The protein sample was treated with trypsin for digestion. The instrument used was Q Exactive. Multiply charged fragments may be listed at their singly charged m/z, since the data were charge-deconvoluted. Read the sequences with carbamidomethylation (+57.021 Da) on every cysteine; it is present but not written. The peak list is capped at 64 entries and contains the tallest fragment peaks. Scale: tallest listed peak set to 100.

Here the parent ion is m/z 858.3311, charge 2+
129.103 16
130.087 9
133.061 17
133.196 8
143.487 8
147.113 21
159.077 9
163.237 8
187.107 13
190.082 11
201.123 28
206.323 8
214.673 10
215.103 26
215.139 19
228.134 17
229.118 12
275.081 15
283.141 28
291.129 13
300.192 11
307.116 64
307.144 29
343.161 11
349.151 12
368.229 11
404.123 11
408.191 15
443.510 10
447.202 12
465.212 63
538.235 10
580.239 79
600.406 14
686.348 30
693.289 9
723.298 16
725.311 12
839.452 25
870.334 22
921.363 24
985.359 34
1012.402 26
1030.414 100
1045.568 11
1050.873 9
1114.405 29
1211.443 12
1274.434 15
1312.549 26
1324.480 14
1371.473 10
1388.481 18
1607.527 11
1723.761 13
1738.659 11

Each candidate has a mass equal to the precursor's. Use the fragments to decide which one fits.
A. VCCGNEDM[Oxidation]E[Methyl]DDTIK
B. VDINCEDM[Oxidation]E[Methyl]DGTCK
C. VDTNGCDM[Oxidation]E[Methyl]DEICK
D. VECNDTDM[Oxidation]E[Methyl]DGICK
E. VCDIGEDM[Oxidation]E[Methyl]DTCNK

(B)
Count the b and y ions that match: 1 for A, 12 for B, 3 for C, 3 for D and 1 for E.

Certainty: 90%
Identified fragments: 580.239 y5; 465.212 y4; 985.359 y8; 307.144 y2; 1114.405 y9; 215.103 b2; 921.363 y8-64; 870.334 y7; 147.113 y1; 1388.481 y11; 723.298 y6; 129.103 y1-18; 1274.434 y10; 408.191 y3; 1324.480 y11-64; 187.107 a2; 447.202 y4-18; 300.192 a3; 404.123 internal NCE; 343.161 internal DIN; 130.087 y1-17